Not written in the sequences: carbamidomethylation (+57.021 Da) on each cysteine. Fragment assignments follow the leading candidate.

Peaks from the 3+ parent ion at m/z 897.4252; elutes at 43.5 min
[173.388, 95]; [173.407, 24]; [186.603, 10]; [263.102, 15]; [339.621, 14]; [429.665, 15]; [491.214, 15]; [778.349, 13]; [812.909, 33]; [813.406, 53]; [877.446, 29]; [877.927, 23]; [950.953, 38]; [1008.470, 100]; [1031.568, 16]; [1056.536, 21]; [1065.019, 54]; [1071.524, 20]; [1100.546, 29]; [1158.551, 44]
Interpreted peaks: y9 (1056.536), y14^2+ (812.909), y16^2+ +FE (950.953), y17^2+ +D (1008.470), y18^2+ +L (1065.019), y19^2+ +A (1100.546), b2 +FD (263.102), b4 +LD (491.214), y14^2+ isotope (813.406)
Plausible peptides:
* FDLDALDFEPEINDPLADAERER: 0.90
PTMs: none
Elemental formula: C117H176N30O43
Precursor mass error: +1.1 ppm
Share of listed intensity explained: 54%
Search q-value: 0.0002
Source protein: Protein GrpE (grpE, A0A0D8FVC0)
Organism: Ferrimicrobium acidiphilum
Neutral mass: 2689.254 Da
Cleavage: one end was not made by the enzyme

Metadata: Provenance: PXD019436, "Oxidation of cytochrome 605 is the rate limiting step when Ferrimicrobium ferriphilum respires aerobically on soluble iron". Sample origin: Ferrimicrobium acidiphilum DSM 19497. Conditions of this sample: run type: fraction series; strain: DSM 19497; material: cells; fraction: basic reverse phase fraction 08. Proteins were subjected to digestion with trypsin. Fragmentation was carried out by HCD, with Orbitrap Fusion as the instrument.